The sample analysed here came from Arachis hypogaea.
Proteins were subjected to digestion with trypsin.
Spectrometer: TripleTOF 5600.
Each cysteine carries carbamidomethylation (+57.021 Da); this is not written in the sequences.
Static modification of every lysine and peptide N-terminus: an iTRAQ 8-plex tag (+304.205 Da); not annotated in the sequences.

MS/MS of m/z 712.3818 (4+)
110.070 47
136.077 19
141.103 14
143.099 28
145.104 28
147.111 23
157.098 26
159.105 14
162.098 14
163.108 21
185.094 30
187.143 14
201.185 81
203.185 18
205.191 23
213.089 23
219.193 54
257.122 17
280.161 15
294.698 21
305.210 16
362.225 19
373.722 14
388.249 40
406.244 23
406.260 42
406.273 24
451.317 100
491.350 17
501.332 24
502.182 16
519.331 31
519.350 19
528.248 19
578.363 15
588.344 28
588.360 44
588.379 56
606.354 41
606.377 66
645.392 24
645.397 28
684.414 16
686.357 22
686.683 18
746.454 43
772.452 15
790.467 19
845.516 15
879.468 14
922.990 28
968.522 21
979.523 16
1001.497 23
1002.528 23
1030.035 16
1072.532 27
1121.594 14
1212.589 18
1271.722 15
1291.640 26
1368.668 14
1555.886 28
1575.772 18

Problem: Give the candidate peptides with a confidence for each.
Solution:
1. TLSPSPDSSDQRPTVEVTGHK (prob. 99%)

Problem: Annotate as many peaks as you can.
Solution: [(451.317, "y1 +K"), (588.379, "y2 +H"), (294.698, "y2++"), (645.397, "y3 +G"), (746.454, "y4 +T"), (373.722, "y4++"), (845.516, "y5 +V"), (1271.722, "y9"), (1555.886, "y11 +QR"), (879.468, "y13++ +SD"), (922.990, "y14++ +S"), (686.357, "y16+++ +PD"), (1072.532, "y17++ +S"), (406.260, "b1 +T"), (519.350, "b2 +L"), (606.377, "b3 +S"), (790.467, "b5 +PS"), (1002.528, "b7 +PD"), (1291.640, "b10 +SSD"), (1575.772, "b12 +QR"), (1001.497, "b16++"), (501.332, "b2-H2O"), (588.360, "b3-H2O"), (772.452, "b5-H2O"), (491.350, "a2"), (157.098, "int SP-CO"), (185.094, "int SP"), (213.089, "int PD"), (110.070, "Imm-H"), (305.210, "intact tag")]

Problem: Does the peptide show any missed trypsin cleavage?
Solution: None present.

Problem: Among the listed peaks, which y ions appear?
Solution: y1, y2, y3, y4, y5, y9, y11, y13, y14, y16 and y17.

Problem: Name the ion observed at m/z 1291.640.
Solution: Identity of m/z 1291.640: b10 - the first 10 residues (TLSPSPDSSD), charge 1+.

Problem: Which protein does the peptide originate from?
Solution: Exosome complex component (Ahy_B09g097262, A0A444XNT4), residues 54 to 74.